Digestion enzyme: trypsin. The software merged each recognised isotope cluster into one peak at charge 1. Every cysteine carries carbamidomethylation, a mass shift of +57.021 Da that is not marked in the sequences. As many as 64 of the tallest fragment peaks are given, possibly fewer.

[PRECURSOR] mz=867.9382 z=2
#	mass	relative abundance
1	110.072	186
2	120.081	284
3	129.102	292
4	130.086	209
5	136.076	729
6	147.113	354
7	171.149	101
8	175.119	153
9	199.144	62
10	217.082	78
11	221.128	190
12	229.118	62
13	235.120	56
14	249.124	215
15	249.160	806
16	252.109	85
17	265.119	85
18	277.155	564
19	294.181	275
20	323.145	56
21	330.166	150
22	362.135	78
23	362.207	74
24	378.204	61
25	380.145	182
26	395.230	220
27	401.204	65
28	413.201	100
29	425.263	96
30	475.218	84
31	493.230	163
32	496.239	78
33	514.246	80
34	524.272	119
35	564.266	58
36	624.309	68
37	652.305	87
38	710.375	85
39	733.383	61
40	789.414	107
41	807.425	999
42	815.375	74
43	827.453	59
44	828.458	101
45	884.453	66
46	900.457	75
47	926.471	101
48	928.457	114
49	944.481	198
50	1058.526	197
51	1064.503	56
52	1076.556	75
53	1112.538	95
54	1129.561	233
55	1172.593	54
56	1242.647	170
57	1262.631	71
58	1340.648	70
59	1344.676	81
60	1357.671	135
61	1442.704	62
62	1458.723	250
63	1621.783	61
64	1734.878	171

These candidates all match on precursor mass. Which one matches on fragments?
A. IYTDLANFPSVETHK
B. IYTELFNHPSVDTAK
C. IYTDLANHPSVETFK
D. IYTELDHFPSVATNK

The answer is IYTDLANHPSVETFK, option C. Matches (b and y ions) = 11 for A, 6 for B, 19 for C and 7 for D.

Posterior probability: 0.99
Identified fragments: 110.072 -> Imm-H, 120.081 -> Imm-F, 129.102 -> y_1-H2O+, 130.086 -> y_1-NH3+, 136.076 -> Imm-Y, 147.113 -> y_1+, 217.082 -> int TD, 221.128 -> int TF-CO, 229.118 -> int DL, 235.120 -> int HP, 249.124 -> int TF, 249.160 -> a_2+, 252.109 -> int NH, 265.119 -> int YT, 277.155 -> b_2+, 294.181 -> y_2+, 323.145 -> int ANH, 330.166 -> int TDL, 362.135 -> int YTD-H2O, 378.204 -> b_3+, 380.145 -> int YTD, 395.230 -> y_3+, 401.204 -> int TDLA, 413.201 -> int PSVE, 475.218 -> b_4-H2O+, 493.230 -> b_4+, 524.272 -> y_4+, 710.375 -> y_6+, 789.414 -> y_7-H2O+, 807.425 -> y_7+, 900.457 -> a_8+, 926.471 -> y_8-H2O+, 928.457 -> b_8+, 944.481 -> y_8+, 1058.526 -> y_9+, 1112.538 -> b_10+, 1129.561 -> y_10+, 1242.647 -> y_11+, 1340.648 -> b_12+, 1357.671 -> y_12+, 1458.723 -> y_13+, 1621.783 -> y_14+, 1734.878 -> p+